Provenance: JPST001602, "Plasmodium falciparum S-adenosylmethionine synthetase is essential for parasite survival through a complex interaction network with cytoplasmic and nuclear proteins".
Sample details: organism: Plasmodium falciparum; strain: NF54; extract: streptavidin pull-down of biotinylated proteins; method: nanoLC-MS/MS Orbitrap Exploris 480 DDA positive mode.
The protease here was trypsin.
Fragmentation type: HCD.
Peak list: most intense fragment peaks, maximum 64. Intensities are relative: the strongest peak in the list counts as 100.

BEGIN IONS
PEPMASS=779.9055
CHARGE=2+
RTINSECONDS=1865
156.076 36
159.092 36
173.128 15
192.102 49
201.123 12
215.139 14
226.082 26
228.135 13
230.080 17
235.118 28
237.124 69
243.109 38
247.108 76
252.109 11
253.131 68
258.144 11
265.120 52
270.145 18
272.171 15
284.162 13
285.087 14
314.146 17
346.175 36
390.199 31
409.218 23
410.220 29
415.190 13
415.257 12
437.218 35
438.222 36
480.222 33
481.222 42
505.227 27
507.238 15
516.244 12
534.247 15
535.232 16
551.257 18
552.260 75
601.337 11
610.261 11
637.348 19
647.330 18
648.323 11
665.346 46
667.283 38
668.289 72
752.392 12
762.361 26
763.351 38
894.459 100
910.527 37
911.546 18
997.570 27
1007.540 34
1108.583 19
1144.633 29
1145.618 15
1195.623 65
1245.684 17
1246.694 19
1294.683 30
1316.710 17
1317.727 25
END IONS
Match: YTVSTIIIYDNEK, very high
Molecular formula: C71H111N15O24
Calculated monoisotopic mass: 1557.7926 Da
Share of listed intensity explained: 43%
Cleavages seen: 8 of 12
Residues whose order the peaks leave open: Y1-T2, N11-K13
Peak annotations: 173.128 int. TV-CO | 201.123 int. TV | 215.139 int. TI | 237.124 a2 | 247.108 b2-H2O | 258.144 y2-H2O | 265.120 b2 | 346.175 b3-H2O | 390.199 y3 | 415.257 int. STII | 505.227 y4 | 552.260 b5 | 665.346 b6 | 668.289 y5 | 894.459 y7 | 1007.540 y8 | 1108.583 y9 | 1195.623 y10 | 1294.683 y11